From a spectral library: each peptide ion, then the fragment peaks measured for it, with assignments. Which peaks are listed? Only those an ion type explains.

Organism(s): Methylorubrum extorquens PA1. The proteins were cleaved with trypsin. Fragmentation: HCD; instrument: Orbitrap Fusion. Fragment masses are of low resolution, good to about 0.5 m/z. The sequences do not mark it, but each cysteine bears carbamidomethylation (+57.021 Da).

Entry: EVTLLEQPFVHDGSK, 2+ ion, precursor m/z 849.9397
    m/z 201.25; intensity 15; assignment a2
    m/z 229.10; intensity 13; assignment b2
    m/z 291.12; intensity 16; assignment y3
    m/z 312.17; intensity 48; assignment b3-H2O
    m/z 330.17; intensity 13; assignment b3
    m/z 406.26; intensity 14; assignment y4
    m/z 415.43; intensity 10; assignment a4
    m/z 425.28; intensity 38; assignment b4-H2O
    m/z 443.34; intensity 15; assignment b4
    m/z 498.97; intensity 17; assignment y9-H2O^2
    m/z 538.47; intensity 10; assignment b5-H2O
    m/z 543.32; intensity 18; assignment y5
    m/z 556.40; intensity 14; assignment b5
    m/z 642.55; intensity 7; assignment y6
    m/z 685.45; intensity 14; assignment b6
    m/z 841.18; intensity 22; assignment p-H2O^2
    m/z 886.61; intensity 100; assignment y8
    m/z 997.61; intensity 23; assignment y9-NH3
    m/z 1014.64; intensity 8; assignment y9
    m/z 1143.69; intensity 23; assignment y10
    m/z 1256.80; intensity 31; assignment y11
ID confidence: secure, 99%

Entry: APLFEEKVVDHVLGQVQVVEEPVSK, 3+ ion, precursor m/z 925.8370
    m/z 234.16; intensity 27; assignment y2
    m/z 430.42; intensity 87; assignment y4
    m/z 550.06; intensity 53; assignment y15^3
    m/z 564.91; intensity 29; assignment b10^2
    m/z 633.39; intensity 100; assignment b11^2
    m/z 669.48; intensity 33; assignment b6-H2O
    m/z 682.82; intensity 52; assignment b12^2
    m/z 787.57; intensity 76; assignment y7
    m/z 815.63; intensity 25; assignment b7
    m/z 832.39; intensity 98; assignment b15^2 or y22^3
    m/z 945.87; intensity 56; assignment b17^2
    m/z 997.72; intensity 28; assignment y9-NH3
    m/z 1014.72; intensity 55; assignment y9
    m/z 1113.59; intensity 47; assignment y10
    m/z 1304.26; intensity 24; assignment y23^2
    m/z 1411.95; intensity 24; assignment y13
ID confidence: secure, 99%